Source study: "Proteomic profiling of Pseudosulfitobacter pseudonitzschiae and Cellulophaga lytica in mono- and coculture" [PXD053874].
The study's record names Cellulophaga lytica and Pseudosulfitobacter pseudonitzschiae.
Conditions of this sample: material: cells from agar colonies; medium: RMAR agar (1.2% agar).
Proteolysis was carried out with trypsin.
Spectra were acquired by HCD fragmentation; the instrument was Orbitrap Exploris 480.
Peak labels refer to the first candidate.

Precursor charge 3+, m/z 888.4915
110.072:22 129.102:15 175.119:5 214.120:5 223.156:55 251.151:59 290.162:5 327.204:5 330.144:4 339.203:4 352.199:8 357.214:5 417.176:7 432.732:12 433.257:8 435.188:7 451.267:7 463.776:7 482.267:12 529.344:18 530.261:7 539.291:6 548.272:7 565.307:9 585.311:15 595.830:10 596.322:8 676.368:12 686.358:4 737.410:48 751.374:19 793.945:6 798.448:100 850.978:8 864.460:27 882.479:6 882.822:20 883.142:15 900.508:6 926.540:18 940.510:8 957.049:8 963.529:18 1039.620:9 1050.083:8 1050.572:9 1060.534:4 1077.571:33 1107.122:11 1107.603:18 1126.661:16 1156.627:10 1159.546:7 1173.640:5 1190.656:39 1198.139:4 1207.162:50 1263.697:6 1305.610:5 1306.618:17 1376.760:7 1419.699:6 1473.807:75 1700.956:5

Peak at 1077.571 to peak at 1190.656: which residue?
Between the peaks lies a gap of 113.085, matching leucine or isoleucine (L/I), for which the residue mass is 113.084.

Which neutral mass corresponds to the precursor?
2662.453 Da, i.e. (m/z − 1.00728) × 3.

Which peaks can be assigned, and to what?
175.12 (y1), 529.34 (y5), 798.45 (y8), 926.54 (y9), 463.78 (y9^2), 1039.62 (y10), 1126.66 (y11), 1376.76 (y13), 1473.81 (y14), 737.41 (y14^2), 793.95 (y15^2), 1700.96 (y16), 850.98 (y16^2), 900.51 (y17^2), 957.05 (y18^2), 1050.08 (y20^2), 1156.63 (y22^2), 1207.16 (y23^2), 1263.70 (y24^2), 251.15 (b2), 352.20 (b3), 451.27 (b4), 565.31 (b5), 751.37 (b7), 864.46 (b8), 432.73 (b8^2), 963.53 (b9), 482.27 (b9^2), 1077.57 (b10), 539.29 (b10^2), 1190.66 (b11), 595.83 (b11^2), 433.26 (b4-18), 1060.53 (b10-17), 1173.64 (b11-17), 223.16 (a2), 882.48 (prec-18^3), 882.82 (prec-17^3), 214.12 (VN internal), 327.20 (LVN internal), 435.19 (PSYS internal), 548.27 (PSYSL internal), 676.37 (PSYSLK internal), 110.07 (Imm-H)

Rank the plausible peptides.
1) HITVNGELVNIPSYSLKPGDVVGVR: 0.99
Likely co-fragmented peptide: IGSVIFDDELTPGQQR (2+), giving 357.21 (b4), 585.31 (y5), 686.36 (y6), 1305.61 (y11)